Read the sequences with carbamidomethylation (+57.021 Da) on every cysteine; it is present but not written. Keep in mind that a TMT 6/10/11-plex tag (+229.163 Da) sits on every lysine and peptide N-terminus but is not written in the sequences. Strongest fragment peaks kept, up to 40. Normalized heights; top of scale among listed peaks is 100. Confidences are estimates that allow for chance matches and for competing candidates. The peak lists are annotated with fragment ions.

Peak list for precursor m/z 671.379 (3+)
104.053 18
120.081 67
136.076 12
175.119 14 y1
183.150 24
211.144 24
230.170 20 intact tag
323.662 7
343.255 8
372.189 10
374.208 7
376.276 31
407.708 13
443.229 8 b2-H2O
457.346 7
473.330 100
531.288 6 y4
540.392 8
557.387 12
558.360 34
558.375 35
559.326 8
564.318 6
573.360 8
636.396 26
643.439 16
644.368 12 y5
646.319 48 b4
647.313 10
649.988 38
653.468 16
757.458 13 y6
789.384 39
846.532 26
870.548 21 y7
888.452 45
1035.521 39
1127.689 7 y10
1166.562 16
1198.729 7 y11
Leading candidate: ACANPAAGTVILLENLR
Certainty: 99%
PTMs: only the fixed ones
Formula: C84[13C]4H151N24[15N]O26S
Monoisotopic mass: 2011.1087 Da
Share of listed intensity explained: 18%
Bond coverage: 8 of 16
Source protein: Phosphoglycerate kinase 1 (Pgk1, P16617)
Residues: 107-123
Observed mass: 2011.115 Da
Residues whose order the peaks leave open: A1-N4, P5-A6, G8-V10, E14-L16

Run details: In terms of species, the sample is from Rattus norvegicus. The sample: material: adenohypophysis; multiplexed conditions: negative control and GnRH (gonadorelin) treated. The protease here was trypsin. MS instrument: Q Exactive HF | fragmentation: HCD.